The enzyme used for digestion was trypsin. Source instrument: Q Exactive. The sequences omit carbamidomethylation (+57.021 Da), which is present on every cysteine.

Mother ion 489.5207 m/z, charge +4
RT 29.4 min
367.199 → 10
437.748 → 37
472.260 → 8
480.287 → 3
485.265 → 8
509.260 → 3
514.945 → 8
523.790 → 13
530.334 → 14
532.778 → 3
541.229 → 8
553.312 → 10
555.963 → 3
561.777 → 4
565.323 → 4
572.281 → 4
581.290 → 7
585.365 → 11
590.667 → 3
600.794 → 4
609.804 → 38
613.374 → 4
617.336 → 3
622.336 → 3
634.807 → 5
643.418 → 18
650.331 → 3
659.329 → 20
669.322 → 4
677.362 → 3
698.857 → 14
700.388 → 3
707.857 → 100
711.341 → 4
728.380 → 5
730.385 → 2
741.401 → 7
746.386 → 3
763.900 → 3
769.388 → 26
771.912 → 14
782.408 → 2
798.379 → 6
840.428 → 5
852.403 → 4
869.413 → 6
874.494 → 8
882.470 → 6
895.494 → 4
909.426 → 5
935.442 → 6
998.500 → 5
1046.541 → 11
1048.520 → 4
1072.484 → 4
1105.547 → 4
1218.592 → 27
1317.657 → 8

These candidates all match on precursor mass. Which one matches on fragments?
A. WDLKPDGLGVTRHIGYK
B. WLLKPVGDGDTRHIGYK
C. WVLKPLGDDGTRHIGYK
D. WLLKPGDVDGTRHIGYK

B, sequence WLLKPVGDGDTRHIGYK.

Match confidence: 0.99
Peaks accounted for: 707.857 y13^2, 609.804 y11^2, 437.748 y7^2, 1218.592 y11, 659.329 y12^2, 698.857 y13-18^2, 771.912 y14^2, 1046.541 y9, 367.199 y3, 874.494 y7, 541.229 internal PVGDGD, 514.945 y14^3, 1317.657 y12, 485.265 p-17^4, 581.290 y10^2, 600.794 y11-18^2, 572.281 y10-18^2, 480.287 y4, 650.331 y12-18^2, 617.336 y5, 532.778 b10-17^2